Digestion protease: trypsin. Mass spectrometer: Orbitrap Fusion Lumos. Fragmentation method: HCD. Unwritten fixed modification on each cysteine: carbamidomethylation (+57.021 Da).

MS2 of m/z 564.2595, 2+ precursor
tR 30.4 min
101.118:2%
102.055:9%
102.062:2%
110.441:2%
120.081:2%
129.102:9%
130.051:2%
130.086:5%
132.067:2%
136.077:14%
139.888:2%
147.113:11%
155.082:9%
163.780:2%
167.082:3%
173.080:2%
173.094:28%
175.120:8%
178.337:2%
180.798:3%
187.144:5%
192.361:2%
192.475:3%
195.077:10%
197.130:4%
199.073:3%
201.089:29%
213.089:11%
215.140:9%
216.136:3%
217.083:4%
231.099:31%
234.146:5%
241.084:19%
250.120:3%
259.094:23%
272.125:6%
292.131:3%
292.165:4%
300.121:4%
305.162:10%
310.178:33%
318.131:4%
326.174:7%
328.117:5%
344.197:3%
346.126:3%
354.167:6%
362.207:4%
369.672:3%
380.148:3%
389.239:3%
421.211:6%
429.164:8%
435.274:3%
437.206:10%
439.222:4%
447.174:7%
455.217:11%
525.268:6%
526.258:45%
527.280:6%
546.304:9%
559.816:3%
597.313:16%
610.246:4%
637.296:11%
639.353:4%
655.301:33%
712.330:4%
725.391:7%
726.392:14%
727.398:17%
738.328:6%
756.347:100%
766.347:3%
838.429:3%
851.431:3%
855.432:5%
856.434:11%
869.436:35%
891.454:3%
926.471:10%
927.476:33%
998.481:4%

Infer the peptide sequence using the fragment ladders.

The precursor at m/z 564.2595, charge 2+, has a neutral mass of 1126.504 Da.

y series, reading in from the C-terminus, initial value water plus a proton (19.018):
y1 147.113: +128.095 = K
y2 310.178: +163.065 = Y
y3 439.222: +129.044 = E
y4 526.258: +87.036 = S
y5 655.301: +129.043 = E
y6 756.347: +101.046 = T
y7 869.436: +113.089 = L/I
y8 998.481: +129.045 = E
Step from the final y ion to the whole peptide (MH+): 129.03 = E

The peptide in the match is EEITESEYK, at 1126.503 Da by calculation. Telling L from I takes more than these masses.

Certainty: strong
Annotated peaks: [(102.055, "a1"), (129.102, "y1-H2O"), (130.086, "y1-NH3"), (136.077, "imm(Y)"), (147.113, "y1"), (187.144, "int(IT-CO)"), (197.130, "int(IT-H2O)"), (199.073, "int(ES-H2O)"), (215.140, "int(IT)"), (217.083, "int(ES)"), (231.099, "a2"), (241.084, "b2-H2O"), (259.094, "b2"), (300.121, "int(TES-H2O)"), (310.178, "y2"), (318.131, "int(TES)"), (328.117, "int(ESE-H2O)"), (346.126, "int(ESE)"), (354.167, "b3-H2O"), (369.672, "y6-H2O(2+)"), (380.148, "int(SEY)"), (421.211, "y3-H2O"), (439.222, "y3"), (447.174, "int(TESE)"), (455.217, "b4-H2O"), (526.258, "y4"), (637.296, "y5-H2O"), (655.301, "y5"), (738.328, "y6-H2O"), (756.347, "y6"), (851.431, "y7-H2O"), (869.436, "y7"), (998.481, "y8")]
Likely interfering peptide: AEAESLYQSK (2+, m/z 563.28): b2 201.089, y2 234.146, b3 272.125, y3 362.207, y4 525.268, y6 725.391